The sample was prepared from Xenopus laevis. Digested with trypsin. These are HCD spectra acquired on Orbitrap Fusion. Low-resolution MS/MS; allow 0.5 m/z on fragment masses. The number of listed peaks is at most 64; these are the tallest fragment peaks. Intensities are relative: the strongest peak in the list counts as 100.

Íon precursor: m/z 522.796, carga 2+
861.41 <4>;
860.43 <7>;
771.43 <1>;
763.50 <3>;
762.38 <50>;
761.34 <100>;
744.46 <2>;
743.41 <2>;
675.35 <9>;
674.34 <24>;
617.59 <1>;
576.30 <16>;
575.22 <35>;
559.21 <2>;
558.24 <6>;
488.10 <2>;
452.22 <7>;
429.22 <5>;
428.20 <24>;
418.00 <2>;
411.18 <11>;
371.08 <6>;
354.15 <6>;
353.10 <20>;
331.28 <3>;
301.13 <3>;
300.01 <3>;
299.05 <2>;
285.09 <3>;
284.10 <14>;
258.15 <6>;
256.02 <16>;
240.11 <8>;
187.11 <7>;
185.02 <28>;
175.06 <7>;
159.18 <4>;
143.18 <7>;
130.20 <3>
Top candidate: [+42.0106]-AAVSVFPGVR (99%)
Modified residues: acetylation on the N-terminus | Calculated mass: 1043.5764 Da | Share of listed intensity explained: 87% | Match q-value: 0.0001 | Neutral mass: 1043.577 Da | Order taken from the database: A1-A2
What each peak is: 175.06 = y1; 331.28 = y3; 428.20 = y4; 575.22 = y5; 674.34 = y6; 761.34 = y7; 860.43 = y8; 185.02 = b2; 284.10 = b3; 371.08 = b4; 771.43 = b8; 411.18 = y4-NH3; 558.24 = y5-NH3; 353.10 = b4-H2O; 452.22 = b5-H2O; 256.02 = a3 or y2-H2O; 429.22 = y4 13C; 559.21 = y5-NH3 13C; 576.30 = y5 13C; 675.35 = y6 13C; 762.38 = y7 13C; 861.41 = y8 13C